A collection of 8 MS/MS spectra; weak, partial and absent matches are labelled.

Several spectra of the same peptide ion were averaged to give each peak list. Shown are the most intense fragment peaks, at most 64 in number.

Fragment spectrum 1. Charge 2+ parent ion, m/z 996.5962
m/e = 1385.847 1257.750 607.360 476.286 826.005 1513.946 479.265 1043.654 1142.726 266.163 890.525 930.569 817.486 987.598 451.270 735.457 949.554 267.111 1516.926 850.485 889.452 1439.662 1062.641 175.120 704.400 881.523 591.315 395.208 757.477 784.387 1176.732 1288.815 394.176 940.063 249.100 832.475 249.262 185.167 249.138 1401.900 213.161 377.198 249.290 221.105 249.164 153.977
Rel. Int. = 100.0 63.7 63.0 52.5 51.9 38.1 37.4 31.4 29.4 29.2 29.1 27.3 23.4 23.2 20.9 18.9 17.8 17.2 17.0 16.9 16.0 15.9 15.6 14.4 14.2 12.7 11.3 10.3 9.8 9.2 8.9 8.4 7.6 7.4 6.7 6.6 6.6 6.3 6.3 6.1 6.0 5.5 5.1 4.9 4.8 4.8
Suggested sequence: LVEHKKDVIILLDSITR 99%
Explained intensity: 90%; Cleavages seen: 14 of 16
Ion assignments: [(175.120, "y1"), (476.286, "y4"), (591.315, "y5"), (704.400, "y6"), (817.486, "y7"), (930.569, "y8"), (1043.654, "y9"), (1142.726, "y10"), (1257.750, "y11"), (1385.847, "y12"), (1513.946, "y13"), (757.477, "y13++"), (826.005, "y14++"), (890.525, "y15++"), (940.063, "y16++"), (213.161, "b2"), (479.265, "b4"), (607.360, "b5"), (735.457, "b6"), (850.485, "b7"), (949.554, "b8"), (1062.641, "b9"), (1288.815, "b11"), (1401.900, "b12"), (1516.926, "b13"), (881.523, "y15-H2O++"), (832.475, "b7-H2O"), (185.167, "a2"), (451.270, "a4"), (987.598, "prec-H2O++"), (249.100, "int(EH-H2O)"), (266.163, "int(HK)"), (267.111, "int(EH)"), (377.198, "int(EHK-H2O)"), (395.208, "int(EHK)")]

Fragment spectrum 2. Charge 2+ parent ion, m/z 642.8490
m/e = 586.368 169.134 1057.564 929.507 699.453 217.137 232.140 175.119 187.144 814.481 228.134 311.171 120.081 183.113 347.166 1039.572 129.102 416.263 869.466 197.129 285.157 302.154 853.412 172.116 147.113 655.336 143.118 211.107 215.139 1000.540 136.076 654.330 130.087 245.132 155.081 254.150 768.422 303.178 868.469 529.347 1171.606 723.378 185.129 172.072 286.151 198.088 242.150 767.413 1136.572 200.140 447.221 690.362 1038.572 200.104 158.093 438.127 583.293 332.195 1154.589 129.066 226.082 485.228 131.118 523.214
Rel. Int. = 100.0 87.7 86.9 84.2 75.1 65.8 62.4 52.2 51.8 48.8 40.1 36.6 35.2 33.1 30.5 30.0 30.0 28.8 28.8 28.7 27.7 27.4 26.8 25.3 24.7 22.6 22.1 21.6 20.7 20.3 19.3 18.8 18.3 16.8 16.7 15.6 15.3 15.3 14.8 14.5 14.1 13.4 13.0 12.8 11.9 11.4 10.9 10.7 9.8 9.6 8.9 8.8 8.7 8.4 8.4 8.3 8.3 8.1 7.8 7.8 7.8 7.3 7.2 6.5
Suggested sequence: LNGADDLGLIQR 99%
Explained intensity: 42%; Cleavages seen: 11 of 11
Ion assignments: [(175.119, "y1"), (303.178, "y2"), (416.263, "y3"), (529.347, "y4"), (586.368, "y5"), (699.453, "y6"), (814.481, "y7"), (929.507, "y8"), (1000.540, "y9"), (1057.564, "y10"), (1171.606, "y11"), (228.134, "b2"), (285.157, "b3"), (158.093, "y1-NH3"), (286.151, "y2-NH3"), (1154.589, "y11-NH3"), (211.107, "b2-NH3"), (200.140, "a2"), (129.066, "int(GA)"), (172.072, "int(NG)"), (242.150, "int(IQ)")]

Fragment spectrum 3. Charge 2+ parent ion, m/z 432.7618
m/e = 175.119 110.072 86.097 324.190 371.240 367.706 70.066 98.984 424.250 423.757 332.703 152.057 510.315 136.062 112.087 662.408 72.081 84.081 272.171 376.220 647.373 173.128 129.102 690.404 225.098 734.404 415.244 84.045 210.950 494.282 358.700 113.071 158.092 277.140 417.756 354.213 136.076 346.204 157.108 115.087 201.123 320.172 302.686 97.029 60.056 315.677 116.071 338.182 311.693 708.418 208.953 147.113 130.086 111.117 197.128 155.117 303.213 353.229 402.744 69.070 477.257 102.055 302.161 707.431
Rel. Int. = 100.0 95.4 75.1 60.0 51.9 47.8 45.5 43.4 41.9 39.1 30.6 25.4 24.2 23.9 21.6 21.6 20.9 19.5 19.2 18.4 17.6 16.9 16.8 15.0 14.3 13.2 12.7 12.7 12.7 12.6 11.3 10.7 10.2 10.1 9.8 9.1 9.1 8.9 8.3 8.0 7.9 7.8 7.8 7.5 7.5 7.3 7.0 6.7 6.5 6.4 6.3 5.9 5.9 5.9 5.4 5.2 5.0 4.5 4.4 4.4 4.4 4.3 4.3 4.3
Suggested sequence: LSHRPVR 98%
Explained intensity: 70%; Cleavages seen: 5 of 6
Ion assignments: [(175.119, "y1"), (371.240, "y3"), (332.703, "y5++"), (376.220, "y6++"), (201.123, "b2"), (338.182, "b3"), (494.282, "b4"), (690.404, "b6"), (157.108, "y1-H2O"), (158.092, "y1-NH3"), (353.229, "y3-H2O"), (354.213, "y3-NH3"), (510.315, "y4-NH3"), (647.373, "y5-NH3"), (324.190, "y5-NH3++"), (734.404, "y6-NH3"), (367.706, "y6-NH3++"), (320.172, "b3-H2O"), (477.257, "b4-NH3"), (173.128, "a2"), (662.408, "a6"), (423.757, "prec-H2O++"), (424.250, "prec-NH3++"), (197.128, "int(PV)"), (225.098, "int(SH)"), (70.066, "imm(P)"), (72.081, "imm(V)"), (86.097, "imm(L/I)"), (110.072, "imm(H)"), (112.087, "imm(R-NH3)")]

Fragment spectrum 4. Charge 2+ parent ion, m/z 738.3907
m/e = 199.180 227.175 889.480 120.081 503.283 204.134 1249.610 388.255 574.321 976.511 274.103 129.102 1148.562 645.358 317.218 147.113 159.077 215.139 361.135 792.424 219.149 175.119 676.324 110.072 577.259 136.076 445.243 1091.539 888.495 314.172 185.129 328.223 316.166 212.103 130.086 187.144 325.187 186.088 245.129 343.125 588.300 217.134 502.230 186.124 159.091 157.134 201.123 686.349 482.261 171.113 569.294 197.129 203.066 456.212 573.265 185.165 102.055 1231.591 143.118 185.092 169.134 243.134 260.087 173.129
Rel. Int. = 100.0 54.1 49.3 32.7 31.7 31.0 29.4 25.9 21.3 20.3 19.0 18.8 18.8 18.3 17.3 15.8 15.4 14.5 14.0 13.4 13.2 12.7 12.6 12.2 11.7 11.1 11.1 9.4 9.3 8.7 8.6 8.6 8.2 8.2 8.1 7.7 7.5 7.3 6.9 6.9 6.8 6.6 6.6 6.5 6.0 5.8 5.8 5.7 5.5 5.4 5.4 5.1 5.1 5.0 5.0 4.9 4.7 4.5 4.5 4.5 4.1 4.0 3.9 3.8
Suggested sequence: LLTGDSPFAAN[Deamidated]ALGK 99%
Explained intensity: 80%; Cleavages seen: 13 of 14
Ion assignments: [(147.113, "y1"), (204.134, "y2"), (317.218, "y3"), (388.255, "y4"), (503.283, "y5"), (574.321, "y6"), (645.358, "y7"), (792.424, "y8"), (889.480, "y9"), (445.243, "y9++"), (976.511, "y10"), (1091.539, "y11"), (1148.562, "y12"), (1249.610, "y13"), (227.175, "b2"), (328.223, "b3"), (129.102, "y1-H2O"), (130.086, "y1-NH3"), (186.124, "y2-H2O"), (1231.591, "y13-H2O"), (482.261, "b5-H2O"), (569.294, "b6-H2O"), (199.180, "a2"), (143.118, "int(LG-CO)"), (157.134, "int(AL-CO)"), (159.077, "int(TG)"), (171.113, "int(LG)"), (185.092, "int(SP)"), (185.129, "int(AL)"), (187.144, "int(LT-CO)"), (197.129, "int(LT-H2O)"), (203.066, "int(DS)"), (215.139, "int(LT)"), (217.134, "int(PF-CO)"), (245.129, "int(PF)"), (260.087, "int(GDS)"), (274.103, "int(TGD)"), (316.166, "int(PFA)"), (361.135, "int(TGDS)"), (502.230, "int(PFAAN[Deamidated])"), (573.265, "int(PFAAN[Deamidated]A)"), (120.081, "imm(F)")]

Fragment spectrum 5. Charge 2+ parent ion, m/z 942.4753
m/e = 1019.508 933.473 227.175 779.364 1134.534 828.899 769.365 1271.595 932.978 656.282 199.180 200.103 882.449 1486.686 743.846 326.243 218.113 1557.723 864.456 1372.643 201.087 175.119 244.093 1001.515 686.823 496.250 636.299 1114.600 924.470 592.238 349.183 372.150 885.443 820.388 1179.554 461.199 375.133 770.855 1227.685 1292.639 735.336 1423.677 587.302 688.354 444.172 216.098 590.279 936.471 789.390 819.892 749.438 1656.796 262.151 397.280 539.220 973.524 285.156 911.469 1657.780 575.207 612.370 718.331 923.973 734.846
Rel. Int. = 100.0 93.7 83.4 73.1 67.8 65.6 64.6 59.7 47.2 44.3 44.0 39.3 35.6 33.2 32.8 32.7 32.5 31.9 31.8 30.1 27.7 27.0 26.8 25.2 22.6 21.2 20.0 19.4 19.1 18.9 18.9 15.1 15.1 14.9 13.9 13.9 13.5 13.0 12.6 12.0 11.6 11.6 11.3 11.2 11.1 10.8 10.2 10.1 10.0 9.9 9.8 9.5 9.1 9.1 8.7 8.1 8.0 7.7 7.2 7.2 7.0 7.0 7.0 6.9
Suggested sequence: LLVAN[Deamidated]THDHILC[Carbamidomethyl]FSSR 99%
Explained intensity: 51%; Cleavages seen: 14 of 15
Ion assignments: [(175.119, "y1"), (262.151, "y2"), (349.183, "y3"), (496.250, "y4"), (656.282, "y5"), (769.365, "y6"), (882.449, "y7"), (1019.508, "y8"), (1134.534, "y9"), (1271.595, "y10"), (636.299, "y10++"), (1372.643, "y11"), (686.823, "y11++"), (1657.780, "y14"), (227.175, "b2"), (326.243, "b3"), (397.280, "b4"), (735.336, "y12-H2O++"), (770.855, "y13-H2O++"), (820.388, "y14-H2O++"), (199.180, "a2"), (933.473, "prec-H2O++")]

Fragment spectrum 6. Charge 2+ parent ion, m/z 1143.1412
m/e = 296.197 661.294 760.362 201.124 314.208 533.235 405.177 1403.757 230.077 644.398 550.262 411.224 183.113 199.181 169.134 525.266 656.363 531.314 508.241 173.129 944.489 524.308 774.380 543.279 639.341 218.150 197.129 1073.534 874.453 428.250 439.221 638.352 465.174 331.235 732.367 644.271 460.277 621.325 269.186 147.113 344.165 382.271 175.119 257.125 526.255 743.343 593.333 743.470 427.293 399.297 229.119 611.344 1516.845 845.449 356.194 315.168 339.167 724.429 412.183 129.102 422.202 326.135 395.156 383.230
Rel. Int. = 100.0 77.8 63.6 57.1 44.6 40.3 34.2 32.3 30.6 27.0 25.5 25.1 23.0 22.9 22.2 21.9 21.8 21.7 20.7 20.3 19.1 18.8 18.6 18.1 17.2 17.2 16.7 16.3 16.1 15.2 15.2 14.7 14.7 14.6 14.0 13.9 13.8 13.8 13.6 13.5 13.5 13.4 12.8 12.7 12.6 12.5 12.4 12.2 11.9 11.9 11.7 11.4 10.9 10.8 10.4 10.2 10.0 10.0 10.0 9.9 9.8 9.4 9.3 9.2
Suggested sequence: LSLLNDILPVY[Nitro]QQVLAELAK 99%
Explained intensity: 59%; Cleavages seen: 13 of 19
Ion assignments: [(147.113, "y1"), (218.150, "y2"), (331.235, "y3"), (460.277, "y4"), (531.314, "y5"), (644.398, "y6"), (743.470, "y7"), (1403.757, "y12"), (1516.845, "y13"), (201.124, "b2"), (314.208, "b3"), (427.293, "b4"), (656.363, "b6"), (129.102, "y1-H2O"), (183.113, "b2-H2O"), (296.197, "b3-H2O"), (524.308, "b5-NH3"), (638.352, "b6-H2O"), (639.341, "b6-NH3"), (173.129, "a2"), (399.297, "a4"), (356.194, "int(QQV)"), (405.177, "int(PVY[Nitro])"), (428.250, "int(SLLN)"), (465.174, "int(Y[Nitro]QQ)"), (533.235, "int(PVY[Nitro]Q)"), (661.294, "int(PVY[Nitro]QQ)"), (760.362, "int(PVY[Nitro]QQV)")]

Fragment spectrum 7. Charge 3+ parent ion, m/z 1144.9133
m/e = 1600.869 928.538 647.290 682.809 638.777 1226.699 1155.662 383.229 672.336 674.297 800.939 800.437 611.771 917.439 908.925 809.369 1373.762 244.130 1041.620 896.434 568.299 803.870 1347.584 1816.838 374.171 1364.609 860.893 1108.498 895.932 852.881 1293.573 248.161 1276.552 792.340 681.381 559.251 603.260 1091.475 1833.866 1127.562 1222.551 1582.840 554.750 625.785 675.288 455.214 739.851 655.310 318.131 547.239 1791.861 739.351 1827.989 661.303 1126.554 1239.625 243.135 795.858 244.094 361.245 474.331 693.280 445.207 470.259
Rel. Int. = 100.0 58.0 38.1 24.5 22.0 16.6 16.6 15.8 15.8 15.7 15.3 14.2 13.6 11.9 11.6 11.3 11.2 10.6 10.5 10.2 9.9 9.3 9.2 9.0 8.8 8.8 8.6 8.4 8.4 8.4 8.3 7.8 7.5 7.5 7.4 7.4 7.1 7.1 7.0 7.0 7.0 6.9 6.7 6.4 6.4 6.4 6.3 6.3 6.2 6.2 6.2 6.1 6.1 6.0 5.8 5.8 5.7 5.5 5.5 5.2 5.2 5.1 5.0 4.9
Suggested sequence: LNELYAARLQRSPSIAVDAAHFESTSGATSNR 60%
Ion assignments: [(1293.573, "y12"), (647.290, "y12++"), (1364.609, "y13"), (682.809, "y13++"), (860.893, "y17++"), (1833.866, "y18"), (917.439, "y18++"), (470.259, "b4"), (800.437, "b14++"), (1276.552, "y12-NH3"), (638.777, "y12-NH3++"), (1347.584, "y13-NH3"), (1816.838, "y18-NH3"), (908.925, "y18-NH3++"), (1582.840, "b14-NH3"), (318.131, "int(EST)"), (374.171, "int(ATSN)"), (800.939, "b14++ 13C")]

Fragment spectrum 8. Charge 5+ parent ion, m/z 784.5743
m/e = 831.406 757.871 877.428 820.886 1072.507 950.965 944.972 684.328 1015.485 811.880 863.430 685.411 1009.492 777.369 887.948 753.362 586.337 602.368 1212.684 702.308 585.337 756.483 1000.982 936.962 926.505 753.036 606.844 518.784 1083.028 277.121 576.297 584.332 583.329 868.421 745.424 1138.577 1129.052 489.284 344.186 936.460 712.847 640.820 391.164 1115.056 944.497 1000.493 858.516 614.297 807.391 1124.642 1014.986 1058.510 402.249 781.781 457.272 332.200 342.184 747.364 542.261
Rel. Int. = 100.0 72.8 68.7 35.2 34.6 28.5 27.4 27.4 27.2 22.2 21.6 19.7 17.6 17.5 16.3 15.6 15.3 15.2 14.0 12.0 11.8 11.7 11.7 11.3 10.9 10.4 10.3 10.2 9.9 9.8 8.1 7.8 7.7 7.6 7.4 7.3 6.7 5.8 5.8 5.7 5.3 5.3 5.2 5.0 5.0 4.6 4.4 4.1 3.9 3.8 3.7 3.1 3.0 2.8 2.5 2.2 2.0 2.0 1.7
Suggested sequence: MMRPGEPPTREAAESLFEN[Deamidated]LFFSEDRYDLSAVGR 99%
Explained intensity: 64%; Cleavages seen: 16 of 33
Ion assignments: [(402.249, "y4"), (489.284, "y5"), (602.368, "y6"), (518.784, "y9++"), (576.297, "y10++"), (640.820, "y11++"), (757.871, "y13++"), (831.406, "y14++"), (887.948, "y15++"), (702.308, "b6"), (712.847, "b13++"), (777.369, "b14++"), (820.886, "b15++"), (877.428, "b16++"), (950.965, "b17++"), (1015.485, "b18++"), (753.362, "b20+++"), (585.337, "y6-NH3"), (863.430, "y8-NH3"), (936.460, "y16-H2O++"), (1000.982, "y17-H2O++"), (811.880, "b15-H2O++"), (868.421, "b16-H2O++"), (277.121, "int(FE)"), (936.962, "y16-H2O++ 13C")]

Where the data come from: organism=Escherichia coli. Fragment ions were generated by HCD.